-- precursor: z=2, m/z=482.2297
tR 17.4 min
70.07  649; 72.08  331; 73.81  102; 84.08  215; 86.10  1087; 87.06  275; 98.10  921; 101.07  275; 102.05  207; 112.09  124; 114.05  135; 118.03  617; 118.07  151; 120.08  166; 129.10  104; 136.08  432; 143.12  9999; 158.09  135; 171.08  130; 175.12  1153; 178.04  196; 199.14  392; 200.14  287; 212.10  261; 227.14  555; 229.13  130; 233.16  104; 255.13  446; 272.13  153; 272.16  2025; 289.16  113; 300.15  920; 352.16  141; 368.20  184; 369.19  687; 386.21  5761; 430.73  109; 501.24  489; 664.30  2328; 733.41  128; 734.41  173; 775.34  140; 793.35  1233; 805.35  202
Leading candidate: (cam)-LEYDPNR [probable, 90%]
PTMs: carbamidomethylation on the N-terminus; Chemical formula: C41H62N12O15; Calculated mass: 962.4458 Da; Precursor mass error: -0.9 ppm; Matched intensity: 83%; Cleavages seen: 6 of 6; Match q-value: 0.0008; Observed mass: 962.445 Da
Annotation: y1 = 175.12 | y2 = 289.16 | y3 = 386.21 | y4 = 501.24 | y5 = 664.30 | y6 = 793.35 | b2 = 300.15 | y1-NH3 = 158.09 | y2-NH3 = 272.13 | y3-H2O = 368.20 | y3-NH3 = 369.19 | y6-H2O = 775.34 | a1 = 143.12 | a2 = 272.16 | internal-PN = 212.10 | P immonium = 70.07 | L/I immonium = 86.10 | N immonium = 87.06 | E immonium = 102.05 | R-NH3 immonium = 112.09 | Y immonium = 136.08

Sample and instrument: Sample details: method: data-dependent acquisition. The protease here was trypsin. Frag. method: HCD.